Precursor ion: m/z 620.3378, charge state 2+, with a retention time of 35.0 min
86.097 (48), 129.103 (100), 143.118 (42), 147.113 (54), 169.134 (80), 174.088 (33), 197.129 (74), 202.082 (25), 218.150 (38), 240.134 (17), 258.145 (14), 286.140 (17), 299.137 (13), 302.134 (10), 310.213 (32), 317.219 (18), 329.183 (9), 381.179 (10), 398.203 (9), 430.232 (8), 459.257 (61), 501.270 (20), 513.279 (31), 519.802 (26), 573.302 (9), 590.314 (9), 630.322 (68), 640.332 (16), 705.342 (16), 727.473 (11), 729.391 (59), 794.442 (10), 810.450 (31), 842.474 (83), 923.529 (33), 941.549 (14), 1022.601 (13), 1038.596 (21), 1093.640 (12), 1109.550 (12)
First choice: NSPVLVGNPGTGK
Est. probability: 99%
Monoisotopic mass: 1238.6619 Da; Share of listed intensity explained: 71%; Protein match: Heat shock protein 101 (PF3D7_1116800, Q8IIJ8); Residues: 229-241; Organism: Plasmodium falciparum
Fragment annotation: 147.113: y1; 459.257: y5; 573.302: y6; 630.322: y7; 729.391: y8; 842.474: y9; 941.549: y10; 1038.596: y11; 519.802: y11^2; 202.082: b2; 299.137: b3; 398.203: b4; 129.103: y1-H2O; 923.529: y10-H2O; 381.179: b4-NH3; 174.088: a2; 169.134: int PV-CO; 197.129: int PV; 310.213: int PVL; 86.097: immonium L/I
Further peaks fit a co-eluting peptide: LRQDPSLIVAK [z=2] - 218.150: y2; 317.219: y3; 513.279: b4; 727.473: y7; 810.450: b7; 1022.601: b9; 1093.640: b10

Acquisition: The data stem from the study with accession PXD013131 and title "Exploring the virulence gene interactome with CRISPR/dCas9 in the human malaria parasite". The material is from Plasmodium falciparum 3D7. Conditions of this sample: strain: 3D7. The peptides result from digestion with trypsin. MS instrument: Q Exactive HF-X | fragmentation: HCD.